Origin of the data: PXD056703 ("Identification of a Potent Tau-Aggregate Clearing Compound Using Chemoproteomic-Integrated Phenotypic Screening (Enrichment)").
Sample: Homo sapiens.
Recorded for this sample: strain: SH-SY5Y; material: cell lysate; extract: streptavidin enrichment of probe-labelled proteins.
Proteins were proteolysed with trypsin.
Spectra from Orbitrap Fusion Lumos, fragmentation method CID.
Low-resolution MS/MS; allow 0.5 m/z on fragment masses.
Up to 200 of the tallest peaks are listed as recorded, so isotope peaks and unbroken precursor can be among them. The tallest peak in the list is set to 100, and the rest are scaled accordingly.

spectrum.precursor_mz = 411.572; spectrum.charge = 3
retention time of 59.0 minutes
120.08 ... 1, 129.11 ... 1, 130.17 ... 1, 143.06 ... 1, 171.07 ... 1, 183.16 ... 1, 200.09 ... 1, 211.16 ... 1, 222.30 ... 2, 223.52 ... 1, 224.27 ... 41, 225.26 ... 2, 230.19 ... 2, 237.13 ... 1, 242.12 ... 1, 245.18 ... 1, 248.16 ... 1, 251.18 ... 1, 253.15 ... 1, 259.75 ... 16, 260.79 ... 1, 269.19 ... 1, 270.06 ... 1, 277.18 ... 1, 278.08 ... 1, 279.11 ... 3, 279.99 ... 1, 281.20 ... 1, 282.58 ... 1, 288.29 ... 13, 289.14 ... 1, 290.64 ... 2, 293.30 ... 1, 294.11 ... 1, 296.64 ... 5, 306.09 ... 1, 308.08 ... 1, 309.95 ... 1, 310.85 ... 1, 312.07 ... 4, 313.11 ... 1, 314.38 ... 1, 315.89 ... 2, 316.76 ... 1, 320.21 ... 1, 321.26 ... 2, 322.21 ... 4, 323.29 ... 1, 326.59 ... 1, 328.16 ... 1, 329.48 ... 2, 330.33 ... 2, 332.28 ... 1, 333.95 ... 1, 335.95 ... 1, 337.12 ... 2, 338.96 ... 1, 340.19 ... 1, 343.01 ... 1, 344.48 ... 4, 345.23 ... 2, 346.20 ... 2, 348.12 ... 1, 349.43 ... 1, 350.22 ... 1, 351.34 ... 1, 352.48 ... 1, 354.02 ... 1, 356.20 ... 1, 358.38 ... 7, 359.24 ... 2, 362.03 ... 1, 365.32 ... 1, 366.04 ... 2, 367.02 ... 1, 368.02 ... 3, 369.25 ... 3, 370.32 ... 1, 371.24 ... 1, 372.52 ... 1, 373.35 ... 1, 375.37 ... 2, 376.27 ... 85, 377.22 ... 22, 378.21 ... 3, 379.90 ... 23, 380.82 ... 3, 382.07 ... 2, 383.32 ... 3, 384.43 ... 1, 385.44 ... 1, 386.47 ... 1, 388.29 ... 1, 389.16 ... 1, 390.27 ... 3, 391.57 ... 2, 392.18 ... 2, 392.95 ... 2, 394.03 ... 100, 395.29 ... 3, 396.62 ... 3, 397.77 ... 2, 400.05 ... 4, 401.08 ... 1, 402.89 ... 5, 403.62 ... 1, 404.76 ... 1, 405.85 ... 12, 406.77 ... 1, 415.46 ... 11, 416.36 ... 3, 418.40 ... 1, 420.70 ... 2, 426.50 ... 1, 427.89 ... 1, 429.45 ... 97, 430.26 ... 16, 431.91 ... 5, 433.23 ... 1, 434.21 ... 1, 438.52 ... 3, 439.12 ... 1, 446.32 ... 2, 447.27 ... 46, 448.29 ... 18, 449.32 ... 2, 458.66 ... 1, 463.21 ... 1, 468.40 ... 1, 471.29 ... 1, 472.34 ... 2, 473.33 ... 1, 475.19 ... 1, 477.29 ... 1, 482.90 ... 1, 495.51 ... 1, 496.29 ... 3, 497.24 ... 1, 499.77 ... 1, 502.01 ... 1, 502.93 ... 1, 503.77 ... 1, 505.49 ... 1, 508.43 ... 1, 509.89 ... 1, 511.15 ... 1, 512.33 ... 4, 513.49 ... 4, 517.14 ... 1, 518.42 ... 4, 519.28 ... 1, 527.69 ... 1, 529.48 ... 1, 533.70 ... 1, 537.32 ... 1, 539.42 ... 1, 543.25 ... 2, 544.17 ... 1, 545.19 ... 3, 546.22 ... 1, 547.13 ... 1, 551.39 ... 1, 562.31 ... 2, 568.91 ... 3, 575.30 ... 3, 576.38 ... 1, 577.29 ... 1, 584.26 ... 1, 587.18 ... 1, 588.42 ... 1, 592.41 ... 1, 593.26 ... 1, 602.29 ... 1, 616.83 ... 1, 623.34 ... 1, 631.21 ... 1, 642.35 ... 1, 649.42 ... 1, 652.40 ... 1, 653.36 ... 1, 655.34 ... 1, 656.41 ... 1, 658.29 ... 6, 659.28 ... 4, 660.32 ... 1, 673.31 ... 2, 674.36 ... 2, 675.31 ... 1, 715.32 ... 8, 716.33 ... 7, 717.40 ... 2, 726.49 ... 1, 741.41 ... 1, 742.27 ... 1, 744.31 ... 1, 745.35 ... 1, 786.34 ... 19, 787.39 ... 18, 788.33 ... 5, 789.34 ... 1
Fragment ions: 224.27 y2++; 259.75 y3++; 288.29 y4++; 376.27 y1; 377.22 y1 isotope; 394.03 b7++; 405.85 prec-H2O+++; 429.45 b8++; 447.27 y2; 448.29 y2 isotope; 518.42 y3; 519.28 y3 isotope; 545.19 b4; 546.22 b4 isotope; 575.30 y4; 576.38 y4 isotope; 658.29 b5; 715.32 b6; 786.34 b7
Rank 1: MHLYLGAAK[+229.1629]
Estimated confidence: 0.99
PTMs: a TMT 6/10/11-plex tag on K9
Chemical formula: C54[13C]4H94N13[15N]O13S
Calculated monoisotopic mass: 1231.6950 Da
Explained intensity: 60%
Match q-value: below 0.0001
Observed mass: 1231.694 Da